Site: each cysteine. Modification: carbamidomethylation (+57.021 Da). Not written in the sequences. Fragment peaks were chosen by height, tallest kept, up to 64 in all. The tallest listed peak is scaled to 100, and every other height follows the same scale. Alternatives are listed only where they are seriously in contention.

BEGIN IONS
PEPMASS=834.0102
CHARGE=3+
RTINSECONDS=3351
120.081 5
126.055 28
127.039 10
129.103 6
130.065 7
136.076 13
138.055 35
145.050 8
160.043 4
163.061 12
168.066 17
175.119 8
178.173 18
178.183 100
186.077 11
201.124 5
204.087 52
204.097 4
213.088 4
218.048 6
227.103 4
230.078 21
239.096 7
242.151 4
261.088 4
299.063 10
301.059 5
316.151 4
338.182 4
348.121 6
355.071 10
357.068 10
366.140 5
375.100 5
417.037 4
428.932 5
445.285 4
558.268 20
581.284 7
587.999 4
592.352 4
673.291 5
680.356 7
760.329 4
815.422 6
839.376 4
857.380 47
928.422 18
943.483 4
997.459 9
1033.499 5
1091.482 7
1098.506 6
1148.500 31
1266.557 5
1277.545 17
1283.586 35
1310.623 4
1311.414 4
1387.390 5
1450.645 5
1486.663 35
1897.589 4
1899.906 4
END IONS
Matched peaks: y1 (175.12), y2 (338.18), y4 (581.28), y5 (680.36), y8 (997.46), y9 (1098.51), b8 (760.33), HexNAc fragment (138.06), HexNAc-2H2O (168.07), HexNAc-H2O (186.08), HexNAc (204.09), HexHexNAc (366.14), Y0 (1283.59), Y1 (1486.66), imm. Y (136.08)
Top hit: N(HexNAc2Hex5)ATGMEVGWYR (probable)
Molecular formula: C102H158N18O52S; Monoisotopic mass: 2498.9993 Da; Backbone bonds with an ion: 7 of 10; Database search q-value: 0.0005; Precursor neutral mass: 2499.009 Da

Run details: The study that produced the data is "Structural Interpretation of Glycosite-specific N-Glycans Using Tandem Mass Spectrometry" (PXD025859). Experimental condition: organism: Mus musculus; material: brain; treatment: fucosidase. Proteins were digested with trypsin. For these measurements the instrument was Orbitrap Fusion Lumos and fragmentation was done by HCD.